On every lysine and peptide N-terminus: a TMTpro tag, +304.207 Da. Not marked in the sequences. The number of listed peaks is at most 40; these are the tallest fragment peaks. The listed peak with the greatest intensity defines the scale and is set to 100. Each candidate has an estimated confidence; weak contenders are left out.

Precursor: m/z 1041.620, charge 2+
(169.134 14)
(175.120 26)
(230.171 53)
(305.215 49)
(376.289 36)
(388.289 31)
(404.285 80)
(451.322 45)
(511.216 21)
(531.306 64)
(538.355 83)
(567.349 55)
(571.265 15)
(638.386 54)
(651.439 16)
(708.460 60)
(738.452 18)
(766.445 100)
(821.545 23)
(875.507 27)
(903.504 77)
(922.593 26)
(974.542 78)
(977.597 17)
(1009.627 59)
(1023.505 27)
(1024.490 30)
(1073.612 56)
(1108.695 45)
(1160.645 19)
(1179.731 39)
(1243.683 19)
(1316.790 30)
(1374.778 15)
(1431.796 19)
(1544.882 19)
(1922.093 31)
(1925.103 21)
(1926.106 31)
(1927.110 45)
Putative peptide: VYAQHAVSTLGISK
Estimated confidence: confident
Modifications: only the fixed ones | Protein match: Inactive hydroxysteroid dehydrogenase-like protein 1 (Hsdl1, Q8BTX9) | Protein's organism: Mus musculus
What each peak is:
(169.134 14) <?>
(175.120 26) <?>
(230.171 53) <?>
(305.215 49) <tag ion>
(376.289 36) <a1>
(388.289 31) <?>
(404.285 80) <b1>
(451.322 45) <y1>
(511.216 21) <?>
(531.306 64) <?>
(538.355 83) <y2>
(567.349 55) <b2>
(571.265 15) <?>
(638.386 54) <b3>
(651.439 16) <y3>
(708.460 60) <y4>
(738.452 18) <a4>
(766.445 100) <b4>
(821.545 23) <y5>
(875.507 27) <a5>
(903.504 77) <b5>
(922.593 26) <y6>
(974.542 78) <b6>
(977.597 17) <?>
(1009.627 59) <y7>
(1023.505 27) <?>
(1024.490 30) <?>
(1073.612 56) <b7>
(1108.695 45) <y8>
(1160.645 19) <b8>
(1179.731 39) <y9>
(1243.683 19) <b9-H2O>
(1316.790 30) <y10>
(1374.778 15) <b10>
(1431.796 19) <b11>
(1544.882 19) <b12>
(1922.093 31) <?>
(1925.103 21) <?>
(1926.106 31) <?>
(1927.110 45) <?>

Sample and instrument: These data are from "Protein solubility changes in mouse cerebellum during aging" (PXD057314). The analysed material came from Mus musculus. Sample conditions: run type: fraction series; material: cerebellum; fraction: 30. Cleavage enzyme: trypsin. Fragmentation: HCD; instrument: Orbitrap Exploris 480.